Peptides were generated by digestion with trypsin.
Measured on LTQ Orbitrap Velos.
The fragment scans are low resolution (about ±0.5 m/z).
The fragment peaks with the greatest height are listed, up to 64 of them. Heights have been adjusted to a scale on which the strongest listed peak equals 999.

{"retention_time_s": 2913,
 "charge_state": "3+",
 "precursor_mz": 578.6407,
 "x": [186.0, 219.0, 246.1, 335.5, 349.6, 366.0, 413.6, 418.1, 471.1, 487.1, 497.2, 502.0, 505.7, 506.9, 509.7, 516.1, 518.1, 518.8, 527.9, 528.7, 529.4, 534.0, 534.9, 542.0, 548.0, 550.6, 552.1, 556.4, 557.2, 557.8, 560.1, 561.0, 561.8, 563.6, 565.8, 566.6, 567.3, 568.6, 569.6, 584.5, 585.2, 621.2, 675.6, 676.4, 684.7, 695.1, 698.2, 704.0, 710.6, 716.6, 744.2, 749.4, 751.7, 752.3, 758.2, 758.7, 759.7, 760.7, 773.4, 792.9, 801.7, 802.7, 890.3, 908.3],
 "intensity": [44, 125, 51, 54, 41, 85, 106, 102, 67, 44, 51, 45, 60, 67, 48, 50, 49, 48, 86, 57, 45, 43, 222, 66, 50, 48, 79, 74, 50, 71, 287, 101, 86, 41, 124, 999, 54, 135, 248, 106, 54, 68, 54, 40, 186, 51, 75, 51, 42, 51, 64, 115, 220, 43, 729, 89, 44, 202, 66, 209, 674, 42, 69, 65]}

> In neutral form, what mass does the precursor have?
1732.900 Da [(m/z − 1.00728) × 3].

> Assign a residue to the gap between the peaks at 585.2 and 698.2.
With a residue mass of 113.1, leucine or isoleucine (L/I) matches the gap of 113.0.

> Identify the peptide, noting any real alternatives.
#1 NVKENIQDNISLFSL (firm)

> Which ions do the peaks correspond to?
a2+ (186.0), y2+ (219.0), y3+ (366.0), b7++ (413.6), b9++ (527.9), b10++ (584.5), b5+ (585.2), b12++ (684.7), b6+ (698.2), b13-H2O++ (749.4), b13++ (758.2), y13++ (760.7), b14-H2O++ (792.9), b14++ (801.7), y8+ (908.3)

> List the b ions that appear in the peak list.
b5, b6, b7, b9, b10, b12, b13 and b14.